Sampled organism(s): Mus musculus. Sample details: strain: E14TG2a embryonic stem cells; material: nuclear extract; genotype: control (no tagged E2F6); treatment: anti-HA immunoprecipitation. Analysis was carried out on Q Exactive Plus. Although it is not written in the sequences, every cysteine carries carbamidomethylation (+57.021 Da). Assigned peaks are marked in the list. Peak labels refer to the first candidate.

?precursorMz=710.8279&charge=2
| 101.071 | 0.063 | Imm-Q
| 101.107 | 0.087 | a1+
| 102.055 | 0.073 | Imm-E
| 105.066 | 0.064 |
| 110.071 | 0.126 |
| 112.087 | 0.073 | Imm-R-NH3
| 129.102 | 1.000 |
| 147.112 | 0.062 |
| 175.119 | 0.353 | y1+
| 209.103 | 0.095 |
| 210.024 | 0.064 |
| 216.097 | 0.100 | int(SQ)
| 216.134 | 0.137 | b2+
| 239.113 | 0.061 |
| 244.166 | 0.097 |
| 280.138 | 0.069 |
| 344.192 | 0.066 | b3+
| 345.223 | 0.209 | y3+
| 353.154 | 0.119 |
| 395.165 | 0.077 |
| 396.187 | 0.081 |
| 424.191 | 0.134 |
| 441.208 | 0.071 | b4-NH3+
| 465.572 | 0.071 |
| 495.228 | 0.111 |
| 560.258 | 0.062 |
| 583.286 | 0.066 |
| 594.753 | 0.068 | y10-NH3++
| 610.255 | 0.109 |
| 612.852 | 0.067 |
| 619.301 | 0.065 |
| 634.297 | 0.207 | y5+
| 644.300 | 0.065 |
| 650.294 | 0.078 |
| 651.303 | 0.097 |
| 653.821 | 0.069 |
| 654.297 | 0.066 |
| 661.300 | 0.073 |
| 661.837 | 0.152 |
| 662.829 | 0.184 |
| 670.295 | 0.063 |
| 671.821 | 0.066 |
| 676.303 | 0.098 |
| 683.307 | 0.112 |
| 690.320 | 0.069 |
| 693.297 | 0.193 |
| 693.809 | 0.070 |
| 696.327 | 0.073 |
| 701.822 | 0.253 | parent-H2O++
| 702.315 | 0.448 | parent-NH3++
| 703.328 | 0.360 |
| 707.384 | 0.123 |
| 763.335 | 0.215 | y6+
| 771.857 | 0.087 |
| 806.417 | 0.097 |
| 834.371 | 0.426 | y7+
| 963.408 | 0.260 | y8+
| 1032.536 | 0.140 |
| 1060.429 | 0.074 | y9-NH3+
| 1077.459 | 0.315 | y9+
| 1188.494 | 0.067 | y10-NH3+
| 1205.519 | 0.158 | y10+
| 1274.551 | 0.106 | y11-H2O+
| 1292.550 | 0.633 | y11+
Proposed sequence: KSQNEAECEGLR [0.99]
Modified residues: only the fixed ones
Molecular formula: C55H93N19O23S
Error: +0.0 ppm
Matched intensity: 47%
Bonds covered: 9 of 11
Protein match: Protein regulator of cytokinesis 1 (Prc1, Q99K43)
Residues the ladder does not order: C8-E9, G10-L11